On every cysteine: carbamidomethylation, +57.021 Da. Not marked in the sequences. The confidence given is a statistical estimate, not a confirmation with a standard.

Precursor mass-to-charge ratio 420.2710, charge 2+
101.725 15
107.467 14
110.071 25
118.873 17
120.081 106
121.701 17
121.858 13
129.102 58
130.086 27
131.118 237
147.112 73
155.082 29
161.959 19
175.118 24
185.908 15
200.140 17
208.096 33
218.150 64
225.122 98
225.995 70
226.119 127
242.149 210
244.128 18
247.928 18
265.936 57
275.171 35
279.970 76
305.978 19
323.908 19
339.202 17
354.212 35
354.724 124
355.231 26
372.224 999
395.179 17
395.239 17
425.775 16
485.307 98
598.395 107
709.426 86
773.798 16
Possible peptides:
1. LQIIPGAK | 0.99
Modifications: none | Elemental formula: C39H70N10O10 | Calculated mass: 838.5276 Da | Mass error: -0.2 ppm | Explained intensity: 68% | Bond coverage: 6 of 7 | Precursor neutral mass: 838.527 Da
Matched peaks: [(147.112, "y1 +K"), (218.150, "y2 +A"), (275.171, "y3 +G"), (372.224, "y4 +P"), (485.307, "y5 +I"), (598.395, "y6 +I"), (242.149, "b2 +LQ"), (355.231, "b3 +I"), (129.102, "y1-H2O"), (130.086, "y1-NH3"), (200.140, "y2-H2O"), (354.212, "y4-H2O"), (709.426, "y7-NH3"), (225.122, "b2-NH3"), (155.082, "internal PG"), (226.119, "internal PGA"), (339.202, "internal IPGA")]

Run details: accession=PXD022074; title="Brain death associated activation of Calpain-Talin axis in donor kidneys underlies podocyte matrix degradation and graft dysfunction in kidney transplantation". Sample origin: Homo sapiens. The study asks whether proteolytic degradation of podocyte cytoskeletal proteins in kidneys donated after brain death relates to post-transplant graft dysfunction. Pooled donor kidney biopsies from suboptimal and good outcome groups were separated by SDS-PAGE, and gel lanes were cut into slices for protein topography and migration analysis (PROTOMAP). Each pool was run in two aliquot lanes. Sample conditions: run type: fraction series; material: kidney cortex biopsy, pooled; fraction: gel slice 03. Protease: trypsin. The instrument was Q Exactive HF.